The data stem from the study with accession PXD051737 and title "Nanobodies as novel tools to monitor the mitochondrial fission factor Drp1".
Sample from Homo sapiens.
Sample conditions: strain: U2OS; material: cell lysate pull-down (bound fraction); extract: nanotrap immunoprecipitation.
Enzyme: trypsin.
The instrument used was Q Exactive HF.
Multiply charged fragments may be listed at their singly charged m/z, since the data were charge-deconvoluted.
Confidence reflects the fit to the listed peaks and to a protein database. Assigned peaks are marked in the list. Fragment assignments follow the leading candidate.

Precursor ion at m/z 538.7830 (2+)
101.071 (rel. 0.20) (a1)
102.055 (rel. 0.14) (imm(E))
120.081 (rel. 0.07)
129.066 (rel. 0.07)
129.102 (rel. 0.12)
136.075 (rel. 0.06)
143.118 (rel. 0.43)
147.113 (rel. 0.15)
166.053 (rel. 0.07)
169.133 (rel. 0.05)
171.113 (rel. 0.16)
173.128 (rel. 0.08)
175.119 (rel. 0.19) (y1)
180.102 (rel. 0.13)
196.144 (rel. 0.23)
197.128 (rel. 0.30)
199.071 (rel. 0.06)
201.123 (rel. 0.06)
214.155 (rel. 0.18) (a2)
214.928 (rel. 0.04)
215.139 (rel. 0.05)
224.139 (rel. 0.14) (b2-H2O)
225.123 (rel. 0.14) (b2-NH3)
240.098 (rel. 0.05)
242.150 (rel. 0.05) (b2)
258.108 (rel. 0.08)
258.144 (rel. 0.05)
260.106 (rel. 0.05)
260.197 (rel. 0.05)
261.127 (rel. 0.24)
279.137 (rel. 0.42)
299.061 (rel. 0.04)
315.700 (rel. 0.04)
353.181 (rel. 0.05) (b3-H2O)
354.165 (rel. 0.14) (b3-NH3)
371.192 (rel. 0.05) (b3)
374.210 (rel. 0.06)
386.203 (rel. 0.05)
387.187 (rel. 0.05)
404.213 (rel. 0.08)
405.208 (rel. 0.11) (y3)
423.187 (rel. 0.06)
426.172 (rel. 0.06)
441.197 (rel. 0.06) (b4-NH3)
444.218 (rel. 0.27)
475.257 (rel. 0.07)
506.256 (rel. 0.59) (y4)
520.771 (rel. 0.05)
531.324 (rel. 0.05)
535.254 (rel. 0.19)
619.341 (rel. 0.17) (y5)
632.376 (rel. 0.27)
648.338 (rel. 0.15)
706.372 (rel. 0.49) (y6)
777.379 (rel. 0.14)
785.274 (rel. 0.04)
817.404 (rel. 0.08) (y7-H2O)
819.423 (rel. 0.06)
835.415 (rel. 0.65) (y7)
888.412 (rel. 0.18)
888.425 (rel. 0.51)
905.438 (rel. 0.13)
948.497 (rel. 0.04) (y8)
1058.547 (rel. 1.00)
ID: QLESITTER - 99%
Molecular formula: C44H77N13O18 | Calculated monoisotopic mass: 1075.5510 Da | Explained intensity: 34% | Bond coverage: 7 of 8 | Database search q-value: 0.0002 | Source protein: Keratin, type II cytoskeletal 75 (KRT75, O95678) | Observed mass: 1075.551 Da